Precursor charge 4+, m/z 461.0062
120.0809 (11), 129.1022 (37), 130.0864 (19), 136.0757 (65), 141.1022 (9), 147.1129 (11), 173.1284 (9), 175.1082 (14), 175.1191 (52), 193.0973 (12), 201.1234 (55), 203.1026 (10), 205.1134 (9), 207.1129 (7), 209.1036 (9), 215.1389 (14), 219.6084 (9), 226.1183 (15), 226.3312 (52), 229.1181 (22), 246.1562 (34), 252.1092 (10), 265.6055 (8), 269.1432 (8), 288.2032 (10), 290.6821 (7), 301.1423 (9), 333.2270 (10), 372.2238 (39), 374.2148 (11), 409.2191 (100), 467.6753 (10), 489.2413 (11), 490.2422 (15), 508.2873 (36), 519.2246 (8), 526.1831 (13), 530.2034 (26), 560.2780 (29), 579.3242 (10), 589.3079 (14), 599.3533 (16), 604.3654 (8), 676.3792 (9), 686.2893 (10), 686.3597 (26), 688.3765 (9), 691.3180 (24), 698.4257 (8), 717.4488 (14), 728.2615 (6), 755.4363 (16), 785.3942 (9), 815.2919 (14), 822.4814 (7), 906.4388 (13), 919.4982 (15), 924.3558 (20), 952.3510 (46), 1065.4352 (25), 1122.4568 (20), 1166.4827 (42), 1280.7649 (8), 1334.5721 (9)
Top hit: KRPTPLEIGYSSSHLR
Chance of being right: 90%
Mods: none
Monoisotopic mass: 1839.9955 Da
Mass error: +0.1 ppm
Bonds covered: 6 of 15
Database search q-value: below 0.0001
Taxon: Rattus norvegicus
Residues the ladder does not order: K1-P5, L6-E7, G9-Y10, S11-H14
Explained peaks: 136.0757: immonium Y; 175.1191: y1; 686.3597: y6; 906.4388: y8; 288.2032: y2; 822.4814: b7; 290.6821: b5(2+)
Likely interfering peptide: HNNC(cam)MASHLTPAVYAR/4 at m/z 461.22, with 246.1562: y2; 252.1092: b2; 409.2191: y3; 508.2873: y4; 526.1831: b4; 579.3242: y5; 676.3792: y6; 728.2615: b6; 815.2919: b7; 952.3510: b8; 1065.4352: b9; 1166.4827: b10; 1334.5721: b12

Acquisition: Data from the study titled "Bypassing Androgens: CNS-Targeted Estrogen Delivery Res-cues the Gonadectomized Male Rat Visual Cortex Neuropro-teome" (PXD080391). Species sampled: Rattus norvegicus. Recorded for this sample: strain: Brown Norway; material: visual cortex; treatment: orchiectomy. Proteolysis was carried out with trypsin. Instrument: Orbitrap Exploris 480.